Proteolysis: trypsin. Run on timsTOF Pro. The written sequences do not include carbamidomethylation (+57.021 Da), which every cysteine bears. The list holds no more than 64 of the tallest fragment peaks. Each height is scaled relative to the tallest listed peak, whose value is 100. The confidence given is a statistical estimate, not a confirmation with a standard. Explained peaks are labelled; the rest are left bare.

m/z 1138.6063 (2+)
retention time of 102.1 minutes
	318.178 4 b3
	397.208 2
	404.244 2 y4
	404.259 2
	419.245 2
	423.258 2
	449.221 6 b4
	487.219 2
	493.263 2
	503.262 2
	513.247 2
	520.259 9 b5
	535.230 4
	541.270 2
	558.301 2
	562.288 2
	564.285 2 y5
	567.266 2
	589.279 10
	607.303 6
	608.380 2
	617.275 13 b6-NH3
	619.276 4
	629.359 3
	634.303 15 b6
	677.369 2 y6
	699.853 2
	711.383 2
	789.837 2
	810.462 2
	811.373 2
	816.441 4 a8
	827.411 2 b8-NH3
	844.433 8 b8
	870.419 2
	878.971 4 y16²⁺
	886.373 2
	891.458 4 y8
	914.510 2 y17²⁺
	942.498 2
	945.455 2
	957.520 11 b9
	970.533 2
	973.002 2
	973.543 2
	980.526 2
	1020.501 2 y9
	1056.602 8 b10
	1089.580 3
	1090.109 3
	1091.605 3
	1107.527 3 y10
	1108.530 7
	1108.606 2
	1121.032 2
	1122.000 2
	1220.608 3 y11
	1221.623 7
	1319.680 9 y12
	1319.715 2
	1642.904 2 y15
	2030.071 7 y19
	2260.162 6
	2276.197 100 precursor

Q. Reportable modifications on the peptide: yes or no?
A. No modifications to list.

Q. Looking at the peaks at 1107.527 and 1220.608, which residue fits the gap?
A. For a gap of 113.081, the match is leucine or isoleucine (L/I), with residue mass 113.084.

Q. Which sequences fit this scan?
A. VFAMANPLIVISEDVLCSAVK
Confidence: 99%

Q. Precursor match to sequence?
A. Using the theoretical m/z of 1138.6051, one obtains an error of +1.1 ppm.